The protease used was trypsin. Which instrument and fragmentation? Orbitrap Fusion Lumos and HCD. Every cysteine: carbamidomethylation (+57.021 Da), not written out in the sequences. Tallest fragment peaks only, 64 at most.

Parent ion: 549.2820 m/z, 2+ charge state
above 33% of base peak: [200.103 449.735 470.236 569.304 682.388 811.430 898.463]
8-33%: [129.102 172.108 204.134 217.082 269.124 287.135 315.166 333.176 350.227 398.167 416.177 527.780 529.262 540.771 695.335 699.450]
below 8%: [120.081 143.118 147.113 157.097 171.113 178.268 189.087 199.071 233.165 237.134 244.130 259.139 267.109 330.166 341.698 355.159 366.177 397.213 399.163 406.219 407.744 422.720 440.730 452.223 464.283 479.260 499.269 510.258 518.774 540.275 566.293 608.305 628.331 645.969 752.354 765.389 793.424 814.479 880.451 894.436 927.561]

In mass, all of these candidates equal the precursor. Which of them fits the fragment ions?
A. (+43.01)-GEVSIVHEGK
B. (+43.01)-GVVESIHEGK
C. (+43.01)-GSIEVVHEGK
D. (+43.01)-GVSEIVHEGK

D, namely (+43.01)-GVSEIVHEGK.

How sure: probable, 85%
Peak assignments: 129.102 [y1-H2O]; 147.113 [y1]; 172.108 [a2]; 189.087 [internal-SE-CO]; 199.071 [internal-SE-H2O]; 200.103 [b2]; 204.134 [y2]; 217.082 [internal-SE]; 237.134 [internal-VH]; 259.139 [a3]; 267.109 [internal-HE]; 269.124 [b3-H2O]; 287.135 [b3]; 315.166 [y3-H2O]; 330.166 [internal-SEI]; 333.176 [y3]; 341.698 [y6++]; 366.177 [internal-VHE]; 397.213 [y7-H2O++]; 398.167 [b4-H2O]; 406.219 [y7++]; 416.177 [b4]; 440.730 [y8-H2O++]; 449.735 [y8++]; 452.223 [y4-H2O]; 470.236 [y4]; 479.260 [internal-EIVH]; 499.269 [y9++]; 529.262 [b5]; 540.275 [precursor-H2O++]; 540.771 [precursor-NH3++]; 569.304 [y5]; 628.331 [b6]; 682.388 [y6]; 765.389 [b7]; 793.424 [y7-H2O]; 811.430 [y7]; 880.451 [y8-H2O]; 894.436 [b8]; 898.463 [y8]